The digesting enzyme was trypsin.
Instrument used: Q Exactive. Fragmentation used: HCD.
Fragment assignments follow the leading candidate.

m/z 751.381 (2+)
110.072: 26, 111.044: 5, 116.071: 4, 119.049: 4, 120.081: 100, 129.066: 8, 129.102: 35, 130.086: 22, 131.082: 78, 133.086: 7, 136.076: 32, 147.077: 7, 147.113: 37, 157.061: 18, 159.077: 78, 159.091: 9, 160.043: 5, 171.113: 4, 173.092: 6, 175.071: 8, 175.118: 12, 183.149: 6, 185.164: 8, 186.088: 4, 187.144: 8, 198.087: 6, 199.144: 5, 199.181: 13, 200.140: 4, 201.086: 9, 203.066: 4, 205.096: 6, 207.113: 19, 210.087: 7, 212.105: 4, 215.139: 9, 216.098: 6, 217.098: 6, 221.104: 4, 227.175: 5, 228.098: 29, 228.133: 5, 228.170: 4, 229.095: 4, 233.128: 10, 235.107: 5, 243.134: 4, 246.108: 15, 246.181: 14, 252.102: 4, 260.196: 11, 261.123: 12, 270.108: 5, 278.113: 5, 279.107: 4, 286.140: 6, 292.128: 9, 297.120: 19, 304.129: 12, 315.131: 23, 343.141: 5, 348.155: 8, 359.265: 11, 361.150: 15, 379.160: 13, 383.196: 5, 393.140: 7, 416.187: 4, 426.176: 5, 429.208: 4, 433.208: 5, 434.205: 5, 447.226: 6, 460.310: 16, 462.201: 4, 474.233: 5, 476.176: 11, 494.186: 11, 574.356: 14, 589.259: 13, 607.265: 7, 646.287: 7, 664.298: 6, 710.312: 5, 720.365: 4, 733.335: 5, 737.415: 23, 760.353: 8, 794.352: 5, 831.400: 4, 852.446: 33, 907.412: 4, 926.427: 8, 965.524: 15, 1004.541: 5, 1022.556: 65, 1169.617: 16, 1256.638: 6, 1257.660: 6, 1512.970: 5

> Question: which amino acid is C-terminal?
K (lysine).

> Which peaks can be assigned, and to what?
147.113 -> y1 +K; 246.181 -> y2 +V; 359.265 -> y3 +L; 460.310 -> y4 +T; 574.356 -> y5 +N; 737.415 -> y6 +Y; 852.446 -> y7 +D; 965.524 -> y8 +L; 1022.556 -> y9 +G; 1169.617 -> y10 +F; 1256.638 -> y11 +S; 159.077 -> b2 +SA; 246.108 -> b3 +S; 129.102 -> y1-H2O; 130.086 -> y1-NH3; 228.170 -> y2-H2O; 1004.541 -> y9-H2O; 228.098 -> b3-H2O; 315.131 -> b4-H2O; 462.201 -> b5-H2O; 131.082 -> a2; 147.077 -> SS-CO internal; 157.061 -> SS-H2O internal; 171.113 -> GL internal; 175.071 -> SS internal; 187.144 -> TL-CO internal; 198.087 -> NT-H2O internal; 205.096 -> FG internal; 207.113 -> SF-CO internal; 215.139 -> TL internal; 216.098 -> NT internal; 217.098 -> SF-H2O internal; 235.107 -> SF internal; 278.113 -> YN internal; 286.140 -> GLD internal; 292.128 -> SFG internal; 361.150 -> YNT-H2O internal; 379.160 -> YNT internal; 393.140 -> DYN internal; 433.208 -> FGLD internal; 494.186 -> DYNT internal; 120.081 -> immonium F; 136.076 -> immonium Y

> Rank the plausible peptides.
SASSFGLDYNTLVK - very high, 99%

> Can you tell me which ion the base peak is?
m/z 120.081 is assigned as immonium F, that is, the immonium ion of phenylalanine.